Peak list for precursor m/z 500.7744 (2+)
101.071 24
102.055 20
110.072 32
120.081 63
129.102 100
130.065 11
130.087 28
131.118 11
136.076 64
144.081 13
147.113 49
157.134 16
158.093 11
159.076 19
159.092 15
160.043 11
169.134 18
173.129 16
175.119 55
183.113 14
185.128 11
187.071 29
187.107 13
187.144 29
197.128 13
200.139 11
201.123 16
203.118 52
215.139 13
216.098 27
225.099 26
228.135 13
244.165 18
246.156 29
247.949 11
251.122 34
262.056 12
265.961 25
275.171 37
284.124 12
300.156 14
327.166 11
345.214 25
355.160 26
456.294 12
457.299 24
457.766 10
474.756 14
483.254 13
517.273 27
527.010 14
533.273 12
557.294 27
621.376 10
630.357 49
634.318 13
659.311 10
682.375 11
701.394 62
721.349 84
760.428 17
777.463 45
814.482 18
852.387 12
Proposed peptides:
1) GELALK[+27.9949]DAR 0.90
Calculated monoisotopic mass: 999.5349 Da
Share of listed intensity explained: 21%
Backbone bonds with an ion: 6 of 8
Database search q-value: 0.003
Precursor neutral mass: 999.534 Da
Annotation:
| m/z | ion |
|---|---|
| 102.055 | imm(E) |
| 158.093 | y1-17 |
| 159.076 | a2 |
| 175.119 | y1 |
| 187.071 | b2 |
| 246.156 | y2 |
| 300.156 | b3 |
| 517.273 | y4 |
| 630.357 | y5 |
| 701.394 | y6 |
| 814.482 | y7 |

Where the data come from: The sample analysed here came from Mus musculus. Conditions of this sample: material: testis; genotype: wild type; treatment: anti-DNALI1 immunoprecipitation; extract: anti-DNALI1 immunoprecipitate; method: Orbitrap Fusion HCD DDA. Cleaved with trypsin. The software merged each recognised isotope cluster into one peak at charge 1.